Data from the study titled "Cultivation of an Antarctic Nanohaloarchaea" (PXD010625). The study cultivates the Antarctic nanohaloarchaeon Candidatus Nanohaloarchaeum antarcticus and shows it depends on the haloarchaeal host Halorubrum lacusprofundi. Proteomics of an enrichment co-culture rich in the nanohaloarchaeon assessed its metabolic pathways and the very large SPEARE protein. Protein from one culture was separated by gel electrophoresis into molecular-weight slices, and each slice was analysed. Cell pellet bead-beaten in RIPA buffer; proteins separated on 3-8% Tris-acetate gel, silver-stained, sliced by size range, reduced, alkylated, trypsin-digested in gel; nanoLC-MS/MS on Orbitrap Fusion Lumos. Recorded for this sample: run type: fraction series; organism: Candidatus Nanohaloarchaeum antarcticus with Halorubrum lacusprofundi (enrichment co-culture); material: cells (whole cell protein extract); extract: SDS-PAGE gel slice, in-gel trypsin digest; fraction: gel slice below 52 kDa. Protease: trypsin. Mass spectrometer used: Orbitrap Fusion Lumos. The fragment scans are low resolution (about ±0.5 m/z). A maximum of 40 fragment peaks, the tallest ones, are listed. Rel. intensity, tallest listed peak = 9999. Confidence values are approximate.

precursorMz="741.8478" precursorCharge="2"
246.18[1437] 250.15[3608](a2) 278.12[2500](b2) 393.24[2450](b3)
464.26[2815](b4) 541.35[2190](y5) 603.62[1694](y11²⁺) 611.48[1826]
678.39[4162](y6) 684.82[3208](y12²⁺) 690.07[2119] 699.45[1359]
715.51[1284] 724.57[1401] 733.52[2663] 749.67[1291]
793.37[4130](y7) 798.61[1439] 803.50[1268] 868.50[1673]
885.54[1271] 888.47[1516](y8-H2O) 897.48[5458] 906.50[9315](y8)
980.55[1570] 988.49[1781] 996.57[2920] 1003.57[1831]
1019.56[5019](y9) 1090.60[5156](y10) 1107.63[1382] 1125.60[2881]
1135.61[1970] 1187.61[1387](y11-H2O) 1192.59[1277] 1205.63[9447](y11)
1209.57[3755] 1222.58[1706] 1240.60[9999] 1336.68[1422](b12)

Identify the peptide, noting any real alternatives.
1. NYDAILDHGYSSK, 99%

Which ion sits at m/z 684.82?
m/z 684.82 is y12²⁺: the last 12 residues (YDAILDHGYSSK), charge 2+.

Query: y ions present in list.
y5, y6, y7, y8, y9, y10, y11 and y12.

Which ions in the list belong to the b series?
b2, b3, b4 and b12.

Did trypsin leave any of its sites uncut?
No missed cleavages.